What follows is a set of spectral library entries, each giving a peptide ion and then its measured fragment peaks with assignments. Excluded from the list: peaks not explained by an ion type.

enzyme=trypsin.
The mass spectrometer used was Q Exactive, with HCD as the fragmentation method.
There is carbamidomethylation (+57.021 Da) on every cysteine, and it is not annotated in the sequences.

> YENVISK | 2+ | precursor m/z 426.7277
- 60.045, 3% (imm. S)
- 72.082, 12% (imm. V)
- 84.045, 4% (imm. E-H2O)
- 84.081, 15% (imm. K-NH3)
- 86.097, 62% (imm. L/I)
- 87.056, 5% (imm. N)
- 102.055, 5% (imm. E)
- 129.102, 17% (y1-H2O)
- 130.086, 5% (y1-NH3)
- 136.076, 100% (imm. Y)
- 147.113, 10% (y1)
- 186.124, 7% (internal-NV-CO)
- 201.124, 3% (internal-IS)
- 214.119, 10% (internal-NV)
- 234.145, 18% (y2)
- 244.093, 6% (internal-EN)
- 265.118, 16% (a2)
- 293.113, 5% (b2)
- 343.161, 8% (internal-ENV)
- 347.229, 12% (y3)
- 560.342, 7% (y5)
Conf.: 0.90